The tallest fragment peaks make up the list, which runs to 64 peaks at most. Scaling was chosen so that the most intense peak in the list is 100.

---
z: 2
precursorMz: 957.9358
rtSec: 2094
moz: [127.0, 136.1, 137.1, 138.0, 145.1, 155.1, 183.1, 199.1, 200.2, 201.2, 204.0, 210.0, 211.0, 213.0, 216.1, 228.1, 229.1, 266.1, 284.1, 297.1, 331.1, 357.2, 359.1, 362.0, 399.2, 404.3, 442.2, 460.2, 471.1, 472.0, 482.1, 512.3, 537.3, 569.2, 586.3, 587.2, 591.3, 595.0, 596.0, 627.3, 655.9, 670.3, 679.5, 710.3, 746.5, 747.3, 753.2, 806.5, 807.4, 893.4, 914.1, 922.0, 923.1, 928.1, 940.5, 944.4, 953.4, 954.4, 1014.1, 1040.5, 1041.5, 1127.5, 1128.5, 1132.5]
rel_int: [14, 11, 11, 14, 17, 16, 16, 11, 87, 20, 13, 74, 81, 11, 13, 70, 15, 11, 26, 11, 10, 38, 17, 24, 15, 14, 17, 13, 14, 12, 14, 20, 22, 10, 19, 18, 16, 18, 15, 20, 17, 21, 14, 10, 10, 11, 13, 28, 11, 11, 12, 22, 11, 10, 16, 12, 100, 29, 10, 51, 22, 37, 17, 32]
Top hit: NLENDTTSSPTQDLDEK[+8.0142], 99%
Chemical formula: C70[13C]6H123N19[15N]2O36; Theoretical neutral mass: 1913.8582 Da; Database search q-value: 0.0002; Source protein: Eisosome protein SEG1 (SEG1, Q04279); Neutral mass: 1913.857 Da
Fragment matches: y8 = 953.4, a2 = 200.2, b2-H2O = 210.0, b2 = 228.1, y9 = 1040.5, b3 = 357.2, y10 = 1127.5, a11 = 1132.5, y8 M+1 = 954.4, y2 = 284.1, y9 M+1 = 1041.5, b6-NH3 = 670.3, y5 = 627.3, y4 = 512.3, b5 = 586.3, y10 M+1 = 1128.5, y1 = 155.1, y3 = 399.2, b4 = 471.1, b9-H2O = 944.4, y2-H2O = 266.1, b5-NH3 = 569.2

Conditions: Species sampled: Saccharomyces cerevisiae. The study asks whether the conserved aspartic protease Ddi1 helps repair DNA-protein crosslinks in budding yeast. Chromatin from yeast lacking WSS1 and DDI1, complemented with either wild-type DDI1 or the protease-dead ddi1-D220A and treated with hydroxyurea, was compared by SILAC proteomics. Experimental condition: material: chromatin fraction. enzyme=trypsin. MS instrument: Orbitrap Fusion | fragmentation: HCD. MS2 resolution: low (0.5 m/z tolerance).